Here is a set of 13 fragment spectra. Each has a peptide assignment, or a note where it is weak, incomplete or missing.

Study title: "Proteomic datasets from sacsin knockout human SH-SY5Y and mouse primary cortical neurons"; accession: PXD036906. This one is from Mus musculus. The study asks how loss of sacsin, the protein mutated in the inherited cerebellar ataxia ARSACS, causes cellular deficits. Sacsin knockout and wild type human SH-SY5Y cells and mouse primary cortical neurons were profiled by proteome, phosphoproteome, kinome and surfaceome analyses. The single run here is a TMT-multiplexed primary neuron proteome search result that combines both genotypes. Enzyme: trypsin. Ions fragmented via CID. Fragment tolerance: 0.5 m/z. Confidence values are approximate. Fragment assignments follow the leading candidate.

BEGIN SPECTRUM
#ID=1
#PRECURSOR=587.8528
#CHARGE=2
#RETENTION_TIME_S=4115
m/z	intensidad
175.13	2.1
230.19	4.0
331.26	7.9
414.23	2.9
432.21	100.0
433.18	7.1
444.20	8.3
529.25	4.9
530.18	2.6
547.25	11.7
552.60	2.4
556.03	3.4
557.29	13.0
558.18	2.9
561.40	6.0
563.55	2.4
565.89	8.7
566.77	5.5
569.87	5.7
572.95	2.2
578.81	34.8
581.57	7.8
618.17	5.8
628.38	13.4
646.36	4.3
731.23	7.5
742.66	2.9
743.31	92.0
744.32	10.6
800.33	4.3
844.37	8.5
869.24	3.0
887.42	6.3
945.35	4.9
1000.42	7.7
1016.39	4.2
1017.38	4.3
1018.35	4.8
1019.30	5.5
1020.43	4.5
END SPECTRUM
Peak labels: {"175.13": "y1", "432.21": "y4", "547.25": "y5", "618.17": "y6", "731.23": "y7", "844.37": "y8", "331.26": "b1", "444.20": "b2", "557.29": "b3", "628.38": "b4", "743.31": "b5", "800.33": "b6", "887.42": "b7", "1000.42": "b8", "578.81": "parent-H2O²⁺", "433.18": "y4 isotope", "558.18": "b3 isotope", "744.32": "b5 isotope"}
Match: (+229.16)-TILAN(+0.98)GSLR
P(correct): 99%
Elemental formula: C48[13C]4H92N13[15N]O16; Bonds covered: 8 of 8; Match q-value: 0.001; Protein's organism: Mus musculus; Observed mass: 1173.691 Da

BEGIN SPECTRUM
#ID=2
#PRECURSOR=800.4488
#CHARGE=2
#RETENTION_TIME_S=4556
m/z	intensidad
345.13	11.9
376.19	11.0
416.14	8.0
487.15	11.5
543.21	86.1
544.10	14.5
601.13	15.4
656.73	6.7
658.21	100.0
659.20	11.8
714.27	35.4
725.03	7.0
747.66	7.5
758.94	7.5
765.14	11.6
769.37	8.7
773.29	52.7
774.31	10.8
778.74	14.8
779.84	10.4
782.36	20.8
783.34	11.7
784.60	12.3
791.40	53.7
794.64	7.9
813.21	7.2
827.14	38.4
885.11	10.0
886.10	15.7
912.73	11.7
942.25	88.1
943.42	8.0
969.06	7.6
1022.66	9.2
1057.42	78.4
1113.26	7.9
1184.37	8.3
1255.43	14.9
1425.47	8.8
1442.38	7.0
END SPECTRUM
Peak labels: {"543.21": "y5", "658.21": "y6", "773.29": "y7", "1184.37": "y11", "1255.43": "y12", "345.13": "b1", "416.14": "b2", "487.15": "b3", "601.13": "b4", "714.27": "b5", "827.14": "b6", "942.25": "b7", "1057.42": "b8", "791.40": "parent-H2O²⁺", "544.10": "y5 isotope", "659.20": "y6 isotope", "774.31": "y7 isotope", "943.42": "b7 isotope"}
Match: (+229.16)-DAANLLN(+0.98)DALAIR
P(correct): 99%
Elemental formula: C66[13C]4H119N18[15N]O23; Bonds covered: 8 of 12; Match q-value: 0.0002; Protein's organism: Mus musculus; Observed mass: 1598.883 Da

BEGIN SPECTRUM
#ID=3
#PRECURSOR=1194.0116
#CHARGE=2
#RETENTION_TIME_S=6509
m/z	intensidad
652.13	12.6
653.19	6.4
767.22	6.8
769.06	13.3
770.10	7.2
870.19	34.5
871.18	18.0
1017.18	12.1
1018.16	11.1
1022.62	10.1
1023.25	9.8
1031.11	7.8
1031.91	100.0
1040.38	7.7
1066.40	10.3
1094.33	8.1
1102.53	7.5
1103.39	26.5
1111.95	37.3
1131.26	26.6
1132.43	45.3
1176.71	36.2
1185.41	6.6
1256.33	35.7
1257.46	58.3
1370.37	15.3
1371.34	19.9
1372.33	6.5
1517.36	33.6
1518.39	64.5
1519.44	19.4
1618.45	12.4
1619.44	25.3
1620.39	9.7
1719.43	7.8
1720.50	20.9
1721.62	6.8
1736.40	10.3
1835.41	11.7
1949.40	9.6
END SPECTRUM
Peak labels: {"769.06": "y6", "870.19": "y7", "1017.18": "y8", "1131.26": "y9", "1620.39": "y13", "652.13": "b4", "767.22": "b5", "1256.33": "b9", "1370.37": "b10", "1517.36": "b11", "1618.45": "b12", "1719.43": "b13", "653.19": "b4 isotope", "770.10": "y6 isotope", "871.18": "y7 isotope"}
Match: (+229.16)-GFAFDC(+57.02)DDVNFTTDNLC(+57.02)F
P(correct): 90%
Elemental formula: C102[13C]4H148N23[15N]O35S2; Bonds covered: 7 of 17; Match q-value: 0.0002; Protein's organism: Mus musculus; Observed mass: 2386.009 Da; Peptide ends: one end was not made by the enzyme

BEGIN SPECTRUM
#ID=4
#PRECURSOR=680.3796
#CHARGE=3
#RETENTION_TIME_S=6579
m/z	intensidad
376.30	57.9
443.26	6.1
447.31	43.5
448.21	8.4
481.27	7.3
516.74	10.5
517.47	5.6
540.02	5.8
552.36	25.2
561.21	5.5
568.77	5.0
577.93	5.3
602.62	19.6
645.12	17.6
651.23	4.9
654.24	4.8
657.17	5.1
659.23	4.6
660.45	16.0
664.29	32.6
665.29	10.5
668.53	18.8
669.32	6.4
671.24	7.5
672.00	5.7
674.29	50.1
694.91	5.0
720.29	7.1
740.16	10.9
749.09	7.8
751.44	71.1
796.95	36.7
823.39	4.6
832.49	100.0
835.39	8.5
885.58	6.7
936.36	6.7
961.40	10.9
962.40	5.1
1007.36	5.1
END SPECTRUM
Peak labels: {"376.30": "y1", "447.31": "y2", "720.29": "y4", "835.39": "y5", "936.36": "y6", "1007.36": "y7", "540.02": "y8²⁺", "961.40": "b7", "481.27": "b7²⁺", "516.74": "b8²⁺", "552.36": "b9²⁺", "602.62": "b10²⁺", "660.45": "b11²⁺", "740.16": "b12²⁺", "796.95": "b13²⁺", "832.49": "b14²⁺", "651.23": "b11-H2O²⁺", "823.39": "b14-H2O²⁺", "674.29": "parent-H2O³⁺", "448.21": "y2 isotope", "962.40": "b7 isotope"}
Match: (+229.16)-VSVEFAVAATDC(+57.02)IAK(+229.16)
P(correct): 99%
Elemental formula: C85[13C]8H153N19[15N]2O27S; Bonds covered: 8 of 14; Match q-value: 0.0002; Protein's organism: Bos taurus; Observed mass: 2038.117 Da; Peptide ends: one end was not made by the enzyme

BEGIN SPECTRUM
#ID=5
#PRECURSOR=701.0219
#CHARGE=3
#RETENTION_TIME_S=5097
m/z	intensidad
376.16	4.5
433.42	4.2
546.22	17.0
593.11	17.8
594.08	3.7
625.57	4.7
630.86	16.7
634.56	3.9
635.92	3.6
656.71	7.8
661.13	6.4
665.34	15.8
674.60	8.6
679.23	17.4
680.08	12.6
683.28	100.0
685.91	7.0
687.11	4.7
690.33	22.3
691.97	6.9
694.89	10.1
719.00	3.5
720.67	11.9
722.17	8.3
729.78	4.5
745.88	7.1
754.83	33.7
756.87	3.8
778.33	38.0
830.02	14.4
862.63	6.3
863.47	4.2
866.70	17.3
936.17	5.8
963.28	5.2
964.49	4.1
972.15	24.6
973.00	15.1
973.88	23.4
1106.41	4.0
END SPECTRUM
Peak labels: {"376.16": "y1", "546.22": "y3", "683.28": "y4", "690.33": "y9²⁺", "754.83": "y10²⁺", "593.11": "b3", "722.17": "b4", "778.33": "b10²⁺", "665.34": "y4-H2O", "745.88": "y10-H2O²⁺", "694.89": "parent-H2O³⁺", "594.08": "b3 isotope"}
Match: (+229.16)-FTDEYQLYEDIGK(+229.16) + a sodium ion in place of a proton (+21.982 Da) (site open)
P(correct): 90%
Protein's organism: Mus musculus; Observed mass: 2100.044 Da

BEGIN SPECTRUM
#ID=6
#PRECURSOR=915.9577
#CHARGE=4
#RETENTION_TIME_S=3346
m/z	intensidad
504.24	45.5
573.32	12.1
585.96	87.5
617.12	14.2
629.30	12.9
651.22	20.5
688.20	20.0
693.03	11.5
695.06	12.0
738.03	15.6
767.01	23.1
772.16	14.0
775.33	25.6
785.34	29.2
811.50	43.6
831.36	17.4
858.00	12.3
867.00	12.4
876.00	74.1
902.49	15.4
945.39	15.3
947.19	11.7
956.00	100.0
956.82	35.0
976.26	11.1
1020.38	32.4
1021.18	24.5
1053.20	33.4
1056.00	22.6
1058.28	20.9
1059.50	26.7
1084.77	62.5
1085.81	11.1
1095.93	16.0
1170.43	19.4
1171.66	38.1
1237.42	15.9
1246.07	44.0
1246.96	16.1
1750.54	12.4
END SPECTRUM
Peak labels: {"504.24": "y3", "617.12": "y4", "785.34": "y6", "945.39": "y7", "1170.43": "y10", "585.96": "y10²⁺", "629.30": "y11²⁺", "956.00": "y20²⁺", "1020.38": "y21²⁺", "1056.00": "y22²⁺", "1084.77": "y23²⁺", "1171.66": "y25²⁺", "775.33": "b6", "1058.28": "b9", "573.32": "b10²⁺", "811.50": "b16²⁺", "1750.54": "b17", "876.00": "b17²⁺", "1246.07": "b27²⁺", "688.20": "y5 or b5"}
Match: (+229.16)-SAATQSPSVSSSSSGAEPSALGGGGGSPGAC(+57.02)PALGAK(+229.16)
P(correct): 90%
Elemental formula: C145[13C]8H252N42[15N]2O57S; Bonds covered: 14 of 36; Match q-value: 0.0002; Protein's organism: Mus musculus; Observed mass: 3659.802 Da; Peptide ends: one end was not made by the enzyme

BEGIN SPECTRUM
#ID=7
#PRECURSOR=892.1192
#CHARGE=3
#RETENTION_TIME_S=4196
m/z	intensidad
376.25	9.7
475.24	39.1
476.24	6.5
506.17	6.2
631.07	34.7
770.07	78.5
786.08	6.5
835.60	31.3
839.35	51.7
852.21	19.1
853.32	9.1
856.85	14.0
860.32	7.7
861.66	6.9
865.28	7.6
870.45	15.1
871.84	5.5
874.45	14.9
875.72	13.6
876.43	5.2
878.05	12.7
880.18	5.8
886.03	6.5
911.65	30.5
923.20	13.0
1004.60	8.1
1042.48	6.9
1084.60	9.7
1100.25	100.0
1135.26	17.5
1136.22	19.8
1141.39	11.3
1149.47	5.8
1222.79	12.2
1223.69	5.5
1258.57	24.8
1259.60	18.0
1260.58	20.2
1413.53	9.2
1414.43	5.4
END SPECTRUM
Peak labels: {"376.25": "y1", "475.24": "y2", "1260.58": "y8", "631.07": "y8²⁺", "770.07": "y10²⁺", "875.72": "y12²⁺", "911.65": "y13²⁺", "1004.60": "y15²⁺", "1084.60": "y16²⁺", "1141.39": "y17²⁺", "506.17": "b2", "852.21": "b5", "923.20": "b6", "1135.26": "b8", "1413.53": "b10", "1042.48": "b15²⁺", "1100.25": "b16²⁺", "1149.47": "b17²⁺", "886.03": "parent-H2O³⁺", "476.24": "y2 isotope", "853.32": "b5 isotope", "1414.43": "b10 isotope"}
Match: (+229.16)-YIC(+57.02)GEAPDYDRSQWLDVK(+229.16) isolated at M+1
P(correct): 99%
Elemental formula: C114[13C]8H183N27[15N]2O36S; Bonds covered: 10 of 17; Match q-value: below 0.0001; Protein's organism: Mus musculus; Observed mass: 2673.336 Da (M+1 peak)

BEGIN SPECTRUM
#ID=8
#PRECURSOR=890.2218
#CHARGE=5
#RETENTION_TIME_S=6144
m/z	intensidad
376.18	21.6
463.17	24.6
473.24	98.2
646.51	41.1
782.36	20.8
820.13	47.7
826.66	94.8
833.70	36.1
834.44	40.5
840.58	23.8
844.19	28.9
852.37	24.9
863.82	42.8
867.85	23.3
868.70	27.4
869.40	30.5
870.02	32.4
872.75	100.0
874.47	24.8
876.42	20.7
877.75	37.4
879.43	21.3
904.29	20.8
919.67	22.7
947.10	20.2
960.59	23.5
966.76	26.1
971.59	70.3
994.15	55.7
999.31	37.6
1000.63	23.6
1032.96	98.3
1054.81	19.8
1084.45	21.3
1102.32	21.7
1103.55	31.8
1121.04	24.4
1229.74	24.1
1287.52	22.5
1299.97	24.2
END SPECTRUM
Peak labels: {"376.18": "y1", "473.24": "y2", "960.59": "b6", "646.51": "b9²⁺", "947.10": "b14²⁺", "1299.97": "b20²⁺"}
Match: (+229.16)-YEVSHDFAINFNPEDDEC(+57.02)EGIQGVVEAYQNC(+57.02)LPK(+229.16) isolated at M+2
P(correct): 55%
Observed mass: 4446.073 Da (M+2 peak)

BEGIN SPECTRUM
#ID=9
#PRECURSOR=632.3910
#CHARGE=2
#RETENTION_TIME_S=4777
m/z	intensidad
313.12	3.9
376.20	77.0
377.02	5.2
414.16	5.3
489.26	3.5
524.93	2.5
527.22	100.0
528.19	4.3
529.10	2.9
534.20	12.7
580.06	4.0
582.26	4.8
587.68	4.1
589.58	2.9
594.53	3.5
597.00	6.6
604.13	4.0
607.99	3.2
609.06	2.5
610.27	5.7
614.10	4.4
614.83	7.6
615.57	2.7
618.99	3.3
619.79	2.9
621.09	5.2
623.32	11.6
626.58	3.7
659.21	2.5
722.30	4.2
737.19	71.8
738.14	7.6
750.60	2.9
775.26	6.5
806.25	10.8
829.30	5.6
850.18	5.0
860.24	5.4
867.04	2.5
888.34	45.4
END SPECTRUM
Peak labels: {"376.20": "y1", "489.26": "y2", "737.19": "y4", "414.16": "b2", "527.22": "b3", "775.26": "b5", "888.34": "b6", "623.32": "parent-H2O²⁺", "377.02": "y1 isotope", "528.19": "b3 isotope", "738.14": "y4 isotope"}
Match: (+229.16)-AILPC(+47.98)IK(+229.16)
P(correct): 45%
Alternatives: (+229.16)-AIIPC(+47.98)IK(+229.16), probability 45%
Leucine and isoleucine cannot be told apart here.
Observed mass: 1262.767 Da

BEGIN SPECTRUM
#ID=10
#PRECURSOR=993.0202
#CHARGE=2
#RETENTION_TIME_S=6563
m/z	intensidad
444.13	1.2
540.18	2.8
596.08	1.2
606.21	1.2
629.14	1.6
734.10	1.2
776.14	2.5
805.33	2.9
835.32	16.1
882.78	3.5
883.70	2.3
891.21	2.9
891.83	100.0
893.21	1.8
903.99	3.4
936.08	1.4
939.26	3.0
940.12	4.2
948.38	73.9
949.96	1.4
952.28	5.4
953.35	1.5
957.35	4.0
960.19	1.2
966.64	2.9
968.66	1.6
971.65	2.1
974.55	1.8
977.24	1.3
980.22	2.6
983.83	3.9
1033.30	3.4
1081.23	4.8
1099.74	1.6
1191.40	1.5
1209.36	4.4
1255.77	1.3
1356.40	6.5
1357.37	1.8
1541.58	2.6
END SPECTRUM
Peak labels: {"444.13": "y4", "629.14": "y6", "776.14": "y7", "1033.30": "y9", "805.33": "b6", "952.28": "b7", "1081.23": "b8", "1209.36": "b9", "1356.40": "b10", "1541.58": "b12", "835.32": "b13²⁺", "1191.40": "b9-H2O", "983.83": "parent-H2O²⁺", "953.35": "b7 isotope", "1357.37": "b10 isotope"}
Match: (+229.16)-AGTFQAFEQFGQQLLA
P(correct): 90%
Elemental formula: C89[13C]4H138N21[15N]O26; Bonds covered: 7 of 15; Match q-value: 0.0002; Protein's organism: Mus musculus; Observed mass: 1984.026 Da; Peptide ends: one end was not made by the enzyme

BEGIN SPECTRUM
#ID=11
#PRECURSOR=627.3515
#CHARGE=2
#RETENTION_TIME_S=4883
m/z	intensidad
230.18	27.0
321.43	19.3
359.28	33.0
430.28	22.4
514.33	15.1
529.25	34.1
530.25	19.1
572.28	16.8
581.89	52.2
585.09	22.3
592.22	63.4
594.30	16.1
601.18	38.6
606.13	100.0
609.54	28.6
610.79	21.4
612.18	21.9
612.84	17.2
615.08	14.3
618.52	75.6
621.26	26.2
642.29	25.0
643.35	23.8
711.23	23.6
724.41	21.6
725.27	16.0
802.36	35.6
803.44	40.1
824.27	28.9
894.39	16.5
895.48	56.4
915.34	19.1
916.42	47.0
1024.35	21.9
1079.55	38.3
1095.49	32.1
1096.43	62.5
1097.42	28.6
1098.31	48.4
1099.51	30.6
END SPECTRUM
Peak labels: {"724.41": "y5", "894.39": "y7", "359.28": "b1", "430.28": "b2", "529.25": "b3", "642.29": "b4", "802.36": "b5", "915.34": "b6", "594.30": "y4-NH3"}
Match: (+229.16)-EAVLC(+57.02)LYR isolated at M+1
P(correct): 99%
Elemental formula: C53[13C]4H94N13[15N]O15S; Bonds covered: 6 of 7; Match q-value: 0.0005; Protein's organism: Mus musculus; Observed mass: 1252.688 Da (M+1 peak)

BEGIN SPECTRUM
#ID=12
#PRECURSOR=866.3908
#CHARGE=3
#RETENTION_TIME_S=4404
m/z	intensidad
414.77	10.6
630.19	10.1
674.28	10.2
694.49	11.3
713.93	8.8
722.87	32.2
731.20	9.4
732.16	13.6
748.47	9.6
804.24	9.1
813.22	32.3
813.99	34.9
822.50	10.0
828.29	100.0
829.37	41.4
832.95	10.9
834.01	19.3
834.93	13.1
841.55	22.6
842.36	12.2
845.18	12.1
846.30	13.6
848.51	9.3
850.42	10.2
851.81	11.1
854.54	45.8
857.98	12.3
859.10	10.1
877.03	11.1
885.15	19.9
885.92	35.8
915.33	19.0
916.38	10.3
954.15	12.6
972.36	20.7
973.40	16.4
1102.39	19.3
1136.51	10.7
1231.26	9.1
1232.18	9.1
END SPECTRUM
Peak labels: {"674.28": "y5", "731.20": "y6", "828.29": "y7", "414.77": "y7²⁺", "915.33": "y8", "972.36": "y9", "748.47": "y14²⁺", "630.19": "b4", "1102.39": "b9", "732.16": "b13²⁺", "813.22": "b14²⁺", "694.49": "b12-H2O²⁺", "722.87": "b13-H2O²⁺", "804.24": "b14-H2O²⁺", "832.95": "b15-H2O²⁺", "829.37": "y7 isotope", "916.38": "y8 isotope", "973.40": "y9 isotope"}
Match: (+229.16)-AEAENN(+0.98)SGVESSGYGSPGPTWDR
P(correct): 50%
Alternatives: (+229.16)-AEAEN(+0.98)NSGVESSGYGSPGPTWDR, probability 35%
The fragments leave the site open.
Observed mass: 2596.151 Da

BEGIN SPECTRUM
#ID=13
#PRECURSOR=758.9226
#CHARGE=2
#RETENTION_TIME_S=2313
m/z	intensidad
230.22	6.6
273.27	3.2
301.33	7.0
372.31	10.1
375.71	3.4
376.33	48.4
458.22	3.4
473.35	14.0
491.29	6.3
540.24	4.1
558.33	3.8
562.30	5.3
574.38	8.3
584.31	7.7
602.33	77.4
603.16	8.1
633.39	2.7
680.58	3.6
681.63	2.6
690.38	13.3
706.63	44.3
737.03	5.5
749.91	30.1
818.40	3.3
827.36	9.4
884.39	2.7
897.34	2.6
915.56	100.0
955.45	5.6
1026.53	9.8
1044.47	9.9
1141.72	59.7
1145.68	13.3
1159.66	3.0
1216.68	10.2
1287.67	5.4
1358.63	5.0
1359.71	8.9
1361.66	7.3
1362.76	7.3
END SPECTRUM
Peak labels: {"376.33": "y1", "491.29": "y2", "562.30": "y3", "633.39": "y4", "690.38": "y5", "818.40": "y7", "915.56": "y8", "458.22": "y8²⁺", "1044.47": "y9", "1145.68": "y10", "1216.68": "y11", "301.33": "b1", "372.31": "b2", "473.35": "b3", "602.33": "b4", "827.36": "b7", "884.39": "b8", "955.45": "b9", "1026.53": "b10", "1141.72": "b11", "584.31": "b4-H2O", "273.27": "a1", "574.38": "a4", "749.91": "parent-H2O²⁺", "603.16": "b4 isotope"}
Match: (+229.16)-AATEPGAGAADK(+229.16)
P(correct): 99%
Elemental formula: C59[13C]8H111N15[15N]2O22; Bonds covered: 10 of 11; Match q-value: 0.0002; Protein's organism: Mus musculus; Observed mass: 1515.831 Da; Peptide ends: one end was not made by the enzyme